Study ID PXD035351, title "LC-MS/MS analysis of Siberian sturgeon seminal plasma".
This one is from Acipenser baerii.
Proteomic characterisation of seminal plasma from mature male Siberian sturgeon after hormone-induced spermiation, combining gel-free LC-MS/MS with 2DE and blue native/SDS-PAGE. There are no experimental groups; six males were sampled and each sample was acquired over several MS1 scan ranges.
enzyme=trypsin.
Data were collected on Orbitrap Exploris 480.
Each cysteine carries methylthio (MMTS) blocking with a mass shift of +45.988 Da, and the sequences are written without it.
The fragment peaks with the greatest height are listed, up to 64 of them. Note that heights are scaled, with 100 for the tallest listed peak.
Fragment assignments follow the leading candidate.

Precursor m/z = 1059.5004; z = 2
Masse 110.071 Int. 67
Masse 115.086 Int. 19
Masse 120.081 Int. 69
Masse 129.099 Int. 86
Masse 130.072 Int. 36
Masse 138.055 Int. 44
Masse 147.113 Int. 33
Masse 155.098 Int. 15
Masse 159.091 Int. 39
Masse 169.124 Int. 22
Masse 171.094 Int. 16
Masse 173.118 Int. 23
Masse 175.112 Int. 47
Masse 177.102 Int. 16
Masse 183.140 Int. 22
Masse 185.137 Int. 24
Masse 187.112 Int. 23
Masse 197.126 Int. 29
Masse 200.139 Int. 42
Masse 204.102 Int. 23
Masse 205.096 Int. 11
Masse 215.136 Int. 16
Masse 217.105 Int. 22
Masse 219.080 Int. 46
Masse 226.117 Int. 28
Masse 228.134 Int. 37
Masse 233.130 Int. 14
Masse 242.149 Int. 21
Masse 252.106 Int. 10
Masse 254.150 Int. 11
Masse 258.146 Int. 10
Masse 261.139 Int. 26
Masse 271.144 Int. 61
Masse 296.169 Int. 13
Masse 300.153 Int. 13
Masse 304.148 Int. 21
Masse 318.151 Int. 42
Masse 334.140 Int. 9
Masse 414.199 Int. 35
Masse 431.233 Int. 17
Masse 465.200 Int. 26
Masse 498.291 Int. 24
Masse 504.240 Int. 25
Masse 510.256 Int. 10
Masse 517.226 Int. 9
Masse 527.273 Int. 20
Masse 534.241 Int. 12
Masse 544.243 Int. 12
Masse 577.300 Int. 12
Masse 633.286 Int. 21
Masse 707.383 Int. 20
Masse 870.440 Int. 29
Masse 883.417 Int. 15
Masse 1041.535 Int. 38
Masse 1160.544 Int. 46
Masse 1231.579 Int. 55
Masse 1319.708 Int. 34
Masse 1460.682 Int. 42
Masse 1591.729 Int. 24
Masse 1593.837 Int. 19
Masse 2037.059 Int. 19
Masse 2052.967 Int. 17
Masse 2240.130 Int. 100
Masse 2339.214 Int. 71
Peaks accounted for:
mz,ion
147.113,y1 +K
504.240,y5
633.286,y6 +E
1160.544,y11
1231.579,y12 +A
1460.682,y14 +TQ
1591.729,y15 +M
228.134,b2 +NI
414.199,b4 +AD
510.256,b5-17
200.139,a2
300.153,int(IAD)
Candidates: {"NIADLMTQAGVEEIEGGENK": "high, 90%"}
Formula: C87H144N24O35S
Calculated mass: 2116.9947 Da
Intensity explained: 21%
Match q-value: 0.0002
Order not fixed by the main ion series: N1-I2, A3-D4, T7-Q8, G10-I14, G16-N19